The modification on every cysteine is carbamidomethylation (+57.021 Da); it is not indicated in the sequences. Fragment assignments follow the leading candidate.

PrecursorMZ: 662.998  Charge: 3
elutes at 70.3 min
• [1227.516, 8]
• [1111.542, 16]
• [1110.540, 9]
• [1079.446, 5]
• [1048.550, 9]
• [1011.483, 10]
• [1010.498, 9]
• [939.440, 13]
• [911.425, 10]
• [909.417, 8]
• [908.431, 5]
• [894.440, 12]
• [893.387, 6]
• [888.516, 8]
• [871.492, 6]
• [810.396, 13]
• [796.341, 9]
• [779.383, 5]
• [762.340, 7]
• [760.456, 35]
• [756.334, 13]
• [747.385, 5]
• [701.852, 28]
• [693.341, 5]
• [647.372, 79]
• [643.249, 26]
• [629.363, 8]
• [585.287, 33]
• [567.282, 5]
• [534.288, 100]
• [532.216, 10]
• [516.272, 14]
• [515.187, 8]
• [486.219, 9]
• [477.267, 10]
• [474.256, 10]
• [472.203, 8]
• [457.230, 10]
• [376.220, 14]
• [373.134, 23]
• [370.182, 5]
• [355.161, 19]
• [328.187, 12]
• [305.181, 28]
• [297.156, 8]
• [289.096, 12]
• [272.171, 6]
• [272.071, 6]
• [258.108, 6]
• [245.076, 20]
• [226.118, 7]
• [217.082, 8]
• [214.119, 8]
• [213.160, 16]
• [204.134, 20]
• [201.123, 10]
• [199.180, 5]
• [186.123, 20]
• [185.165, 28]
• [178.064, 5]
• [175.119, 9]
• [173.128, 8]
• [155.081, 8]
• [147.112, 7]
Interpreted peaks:
- y1 +K, 147.112
- y2 +G, 204.134
- y3 +T, 305.181
- y4 +A, 376.220
- y5 +T, 477.267
- y6 +G, 534.288
- y7 +I, 647.372
- y8 +L, 760.456
- y9 +Q, 888.516
- y10 +C, 1048.550
- y14++, 701.852
- b2 +IV, 213.160
- b3 +D, 328.187
- b4 +E, 457.230
- b5 +Q, 585.287
- b8 +PGA, 810.396
- b9 +E, 939.440
- y2-H2O, 186.123
- y6-H2O, 516.272
- y7-H2O, 629.363
- y9-NH3, 871.492
- y14-NH3++, 693.341
- b5-H2O, 567.282
- a2, 185.165
- int. PG, 155.081
- int. DE-CO, 217.082
- int. QP, 226.118
- int. DE, 245.076
- int. EQ, 258.108
- int. CQ, 289.096
- int. EQP, 355.161
- int. DEQ, 373.134
- int. VDEQ, 472.203
- int. PGAECQ, 643.249
Best candidate: IVDEQPGAECQLIGTATGK
Confidence: very high
Competing matches: nothing close
Formula: C83H139N23O31S; Monoisotopic mass: 1985.9728 Da; Source protein: Uncharacterized protein YjeI (yjeI, P0AF70); Species: Escherichia coli
Probable second peptide in the scan: YRPETDMADLDNFDSAK [z=3] - b6 762.340, y7 796.341, b7 893.387, b9 1079.446

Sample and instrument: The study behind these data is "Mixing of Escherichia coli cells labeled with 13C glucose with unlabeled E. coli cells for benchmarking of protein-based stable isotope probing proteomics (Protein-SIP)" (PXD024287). Sample origin: Escherichia coli. Benchmark for protein-based stable isotope probing (Protein-SIP) algorithms. Escherichia coli was grown to near-complete labeling on M9 glucose in which 1% or 10% of the glucose was single-carbon (13C2) or fully labeled (13C1-6) 13C glucose, in triplicate cultures. Labeled cells were then mixed with unlabeled cells at fixed ratios (50% to 99% unlabeled) to test quantification of partial labeling. Sample conditions: strain: K-12; material: cell pellet; medium: M9 minimal medium with glucose. Digestion of the proteins employed trypsin. For these measurements the instrument was Q Exactive Plus and fragmentation was done by HCD.